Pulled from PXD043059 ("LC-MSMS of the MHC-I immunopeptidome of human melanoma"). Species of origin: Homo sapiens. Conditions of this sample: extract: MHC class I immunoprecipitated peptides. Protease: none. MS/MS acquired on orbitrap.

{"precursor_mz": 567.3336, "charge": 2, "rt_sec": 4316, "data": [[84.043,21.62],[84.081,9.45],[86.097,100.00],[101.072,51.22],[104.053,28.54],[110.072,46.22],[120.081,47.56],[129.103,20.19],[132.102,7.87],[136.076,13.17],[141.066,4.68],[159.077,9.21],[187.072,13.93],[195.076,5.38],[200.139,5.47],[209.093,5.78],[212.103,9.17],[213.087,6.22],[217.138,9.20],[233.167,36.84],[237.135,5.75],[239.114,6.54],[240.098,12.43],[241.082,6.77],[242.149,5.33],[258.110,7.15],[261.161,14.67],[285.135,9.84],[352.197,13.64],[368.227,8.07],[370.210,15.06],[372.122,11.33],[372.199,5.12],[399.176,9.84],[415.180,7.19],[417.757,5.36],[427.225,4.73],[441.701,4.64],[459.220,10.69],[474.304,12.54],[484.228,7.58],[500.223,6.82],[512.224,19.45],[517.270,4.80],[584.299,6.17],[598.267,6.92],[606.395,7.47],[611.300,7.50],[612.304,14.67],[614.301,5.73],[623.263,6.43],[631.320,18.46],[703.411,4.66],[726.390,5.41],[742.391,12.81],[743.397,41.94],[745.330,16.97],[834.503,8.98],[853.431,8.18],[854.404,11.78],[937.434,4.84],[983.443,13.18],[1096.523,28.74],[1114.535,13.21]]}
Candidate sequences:
1. GEIDKAIKFL | high
PTMs: none | Formula: C53H88N12O15 | Calculated mass: 1132.6492 Da | Precursor error: +3.0 ppm | Explained intensity: 26% | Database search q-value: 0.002 | Neutral mass: 1132.653 Da | Stretches of unproven order: G1-E2, K5-F9
Fragment assignments:
84.081,imm K-NH3
86.097,imm L/I
120.081,imm F
132.102,y1
159.077,a2
187.072,b2
261.161,y2-H2O
415.180,b4
417.757,y7 2+
474.304,y8 2+
834.503,y7